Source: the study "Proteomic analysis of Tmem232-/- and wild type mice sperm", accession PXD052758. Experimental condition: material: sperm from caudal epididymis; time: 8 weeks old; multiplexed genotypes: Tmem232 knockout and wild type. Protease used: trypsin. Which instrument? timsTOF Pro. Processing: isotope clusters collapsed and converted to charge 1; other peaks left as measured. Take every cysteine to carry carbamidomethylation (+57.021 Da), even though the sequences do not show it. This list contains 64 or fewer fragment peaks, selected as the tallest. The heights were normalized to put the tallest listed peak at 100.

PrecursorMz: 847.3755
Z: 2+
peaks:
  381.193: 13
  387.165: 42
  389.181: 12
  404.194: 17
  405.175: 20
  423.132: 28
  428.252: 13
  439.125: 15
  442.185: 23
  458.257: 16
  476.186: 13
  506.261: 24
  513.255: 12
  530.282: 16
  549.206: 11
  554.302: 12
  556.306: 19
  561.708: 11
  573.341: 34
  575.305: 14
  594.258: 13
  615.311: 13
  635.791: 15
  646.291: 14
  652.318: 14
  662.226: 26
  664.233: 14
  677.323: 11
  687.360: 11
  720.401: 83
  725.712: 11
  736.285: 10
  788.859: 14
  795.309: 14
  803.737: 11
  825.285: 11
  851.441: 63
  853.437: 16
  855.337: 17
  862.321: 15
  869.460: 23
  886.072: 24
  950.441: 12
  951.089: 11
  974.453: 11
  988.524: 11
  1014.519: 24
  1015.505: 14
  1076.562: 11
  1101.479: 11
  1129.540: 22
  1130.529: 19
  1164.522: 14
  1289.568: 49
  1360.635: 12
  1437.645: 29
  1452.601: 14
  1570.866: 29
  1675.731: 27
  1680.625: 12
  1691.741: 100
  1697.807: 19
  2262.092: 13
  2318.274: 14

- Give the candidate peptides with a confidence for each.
  EQFCDYMFQQAVK
Confidence: secure, 99%

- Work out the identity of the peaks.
  y5 (573.341), y6 (720.401), y7 (851.441), y8 (1014.519), y9 (1129.540), y10 (1289.568), b3 (405.175), y4-NH3 (428.252), y5-NH3 (556.306), b3-H2O (387.165), b5-H2O (662.226), b6-H2O (825.285), int FQQ (404.194), int FCD (423.132)